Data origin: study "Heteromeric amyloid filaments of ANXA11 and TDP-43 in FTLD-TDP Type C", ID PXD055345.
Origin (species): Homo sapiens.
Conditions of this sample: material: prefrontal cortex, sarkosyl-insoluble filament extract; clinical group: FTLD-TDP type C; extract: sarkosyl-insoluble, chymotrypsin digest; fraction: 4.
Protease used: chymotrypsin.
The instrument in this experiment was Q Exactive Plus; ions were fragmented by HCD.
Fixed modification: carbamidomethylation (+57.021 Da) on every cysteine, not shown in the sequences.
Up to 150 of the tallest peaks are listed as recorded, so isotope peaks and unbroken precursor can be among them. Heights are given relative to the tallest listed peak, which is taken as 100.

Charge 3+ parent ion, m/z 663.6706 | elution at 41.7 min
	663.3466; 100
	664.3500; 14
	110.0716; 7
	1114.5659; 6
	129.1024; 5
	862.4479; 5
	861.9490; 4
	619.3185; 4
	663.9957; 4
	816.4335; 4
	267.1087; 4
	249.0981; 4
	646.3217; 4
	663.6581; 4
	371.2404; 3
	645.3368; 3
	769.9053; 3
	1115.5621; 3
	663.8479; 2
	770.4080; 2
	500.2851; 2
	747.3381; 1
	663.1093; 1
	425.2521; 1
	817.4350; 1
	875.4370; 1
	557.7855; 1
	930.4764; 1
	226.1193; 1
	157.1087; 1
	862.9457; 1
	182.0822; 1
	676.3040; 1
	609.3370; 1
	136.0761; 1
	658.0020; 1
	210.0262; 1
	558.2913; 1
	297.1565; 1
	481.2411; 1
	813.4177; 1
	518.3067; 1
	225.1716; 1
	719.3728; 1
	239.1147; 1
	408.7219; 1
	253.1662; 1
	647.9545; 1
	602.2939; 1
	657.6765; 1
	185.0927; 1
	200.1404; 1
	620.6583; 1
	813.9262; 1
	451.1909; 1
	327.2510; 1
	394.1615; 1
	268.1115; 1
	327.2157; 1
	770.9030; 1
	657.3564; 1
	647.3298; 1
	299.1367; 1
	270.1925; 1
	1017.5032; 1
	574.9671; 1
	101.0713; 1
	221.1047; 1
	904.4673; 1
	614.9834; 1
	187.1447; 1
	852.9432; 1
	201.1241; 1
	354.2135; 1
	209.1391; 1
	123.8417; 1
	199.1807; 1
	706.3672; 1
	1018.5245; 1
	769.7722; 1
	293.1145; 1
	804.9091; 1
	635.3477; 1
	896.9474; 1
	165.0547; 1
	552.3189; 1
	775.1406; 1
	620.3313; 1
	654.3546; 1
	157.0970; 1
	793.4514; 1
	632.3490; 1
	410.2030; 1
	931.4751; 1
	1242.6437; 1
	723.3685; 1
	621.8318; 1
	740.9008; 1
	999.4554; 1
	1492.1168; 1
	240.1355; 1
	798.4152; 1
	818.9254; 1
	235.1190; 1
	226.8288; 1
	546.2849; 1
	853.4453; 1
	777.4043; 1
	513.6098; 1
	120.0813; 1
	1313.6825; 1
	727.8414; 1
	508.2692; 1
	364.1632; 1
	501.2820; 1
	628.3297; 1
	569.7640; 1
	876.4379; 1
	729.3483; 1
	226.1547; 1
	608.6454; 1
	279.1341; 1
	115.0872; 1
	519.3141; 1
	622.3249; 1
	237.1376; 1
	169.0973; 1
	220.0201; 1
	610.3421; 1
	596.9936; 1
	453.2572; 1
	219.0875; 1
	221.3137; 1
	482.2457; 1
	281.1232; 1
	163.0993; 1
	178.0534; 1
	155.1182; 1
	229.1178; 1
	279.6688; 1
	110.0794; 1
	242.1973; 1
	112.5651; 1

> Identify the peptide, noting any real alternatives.
* (ac)-SHPSPQAKPSNPSNPRVF [high]

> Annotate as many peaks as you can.
101.0713,Imm-Q
110.0716,Imm-H
120.0813,Imm-F
157.0970,PS-CO internal
185.0927,PS internal
200.1404,AK internal
226.1193,PQ internal
226.1547,KP internal
235.1190,HP internal
239.1147,a2
249.0981,b2-H2O
267.1087,b2
268.1115,b2 M+1
281.1232,PSN-H2O internal
297.1565,PQA internal
299.1367,PSN internal
364.1632,b3
408.7219,y7^2
410.2030,PSPQ internal
425.2521,PQAK internal
451.1909,b4
481.2411,PSPQA internal
482.2457,PSPQA internal M+1
501.2820,y4-NH3
518.3067,y4
519.3141,y4 M+1
557.7855,y10^2
558.2913,y10^2 M+1
574.9671,y16^3
609.3370,PSPQAK internal
610.3421,PSPQAK internal M+1
621.8318,y11^2
632.3490,y5
657.3564,y12^2
658.0020,precursor-NH3^3
676.3040,b6
719.3728,y6
727.8414,b14-NH3^2
747.3381,b7
769.9053,y14^2
770.4080,y14^2 M+1
770.9030,y14^2 M+2
798.4152,y7-H2O
804.9091,y15-NH3^2
813.4177,y15^2
813.9262,y15^2 M+1
816.4335,y7
817.4350,y7 M+1
852.9432,y16-H2O^2
853.4453,y16-H2O^2 M+1
861.9490,y16^2
862.4479,y16^2 M+1
862.9457,y16^2 M+2
875.4370,b8
876.4379,b8 M+1
930.4764,y8
931.4751,y8 M+1
1017.5032,y9
1114.5659,y10
1115.5621,y10 M+1
1242.6437,y11
1313.6825,y12